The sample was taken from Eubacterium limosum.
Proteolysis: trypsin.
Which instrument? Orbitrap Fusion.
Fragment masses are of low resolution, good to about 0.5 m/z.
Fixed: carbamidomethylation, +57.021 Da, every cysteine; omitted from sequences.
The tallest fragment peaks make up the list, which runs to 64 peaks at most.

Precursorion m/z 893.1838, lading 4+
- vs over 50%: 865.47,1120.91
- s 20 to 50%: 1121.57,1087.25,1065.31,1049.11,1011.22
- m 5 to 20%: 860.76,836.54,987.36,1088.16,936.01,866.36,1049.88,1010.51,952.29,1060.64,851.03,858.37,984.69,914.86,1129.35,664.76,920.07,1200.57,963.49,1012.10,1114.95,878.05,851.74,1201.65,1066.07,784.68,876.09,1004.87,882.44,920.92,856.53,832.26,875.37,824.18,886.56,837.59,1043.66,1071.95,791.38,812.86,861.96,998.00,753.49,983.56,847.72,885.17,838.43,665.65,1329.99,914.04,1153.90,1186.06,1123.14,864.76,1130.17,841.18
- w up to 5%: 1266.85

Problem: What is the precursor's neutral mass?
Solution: Evaluating 4 × (m/z − 1.00728) gives 3568.706 Da.

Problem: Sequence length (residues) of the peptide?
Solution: Its length is 32 residues.

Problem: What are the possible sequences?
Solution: {"LPTNDAAECEVIKEEVAGLSDHMNVEVMEIVK": "very strong"}

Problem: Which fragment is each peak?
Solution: 886.56: y16++; 984.69: b27+++; 1049.11: y28+++; 1060.64: y9; 1065.31: y19++; 1087.25: y29+++; 1120.91: y30+++; 1121.57: b21++; 1129.35: y20++; 1200.57: b11; 1201.65: b11 isotope

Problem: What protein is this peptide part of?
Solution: Electron transfer flavoprotein subunit alpha (B2M23_01170, A0A0U3GD27), residues 172 to 203.